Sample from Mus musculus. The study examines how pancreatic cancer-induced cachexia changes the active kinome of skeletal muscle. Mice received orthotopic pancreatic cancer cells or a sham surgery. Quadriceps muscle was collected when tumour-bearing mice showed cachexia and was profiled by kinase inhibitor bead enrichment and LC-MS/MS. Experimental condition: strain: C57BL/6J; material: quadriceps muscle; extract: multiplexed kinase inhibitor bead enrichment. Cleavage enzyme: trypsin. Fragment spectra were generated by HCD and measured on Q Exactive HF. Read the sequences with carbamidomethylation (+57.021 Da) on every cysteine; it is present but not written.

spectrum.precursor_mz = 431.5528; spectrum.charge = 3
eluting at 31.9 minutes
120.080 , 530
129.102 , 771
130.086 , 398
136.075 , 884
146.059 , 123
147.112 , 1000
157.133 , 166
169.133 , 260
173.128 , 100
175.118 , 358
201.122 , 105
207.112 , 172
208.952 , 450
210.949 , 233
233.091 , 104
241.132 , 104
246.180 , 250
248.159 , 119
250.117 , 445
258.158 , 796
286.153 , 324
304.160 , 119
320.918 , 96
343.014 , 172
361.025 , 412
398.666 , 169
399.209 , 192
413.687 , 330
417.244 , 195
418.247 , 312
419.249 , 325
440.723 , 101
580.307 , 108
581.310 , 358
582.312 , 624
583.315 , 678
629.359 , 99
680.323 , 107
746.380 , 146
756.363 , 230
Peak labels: 120.08 Imm-F | 129.10 y1-H2O | 130.09 y1-NH3 | 147.11 y1 | 169.13 a2 | 241.13 y4-H2O++ | 248.16 y2 | 440.72 y7++
Suggested sequence: PVDTPHFNHTK
ID confidence: less likely, 20%
Could also be: VDQETLTEMVK [less likely, 5%]
More than one sequence is compatible with the scan.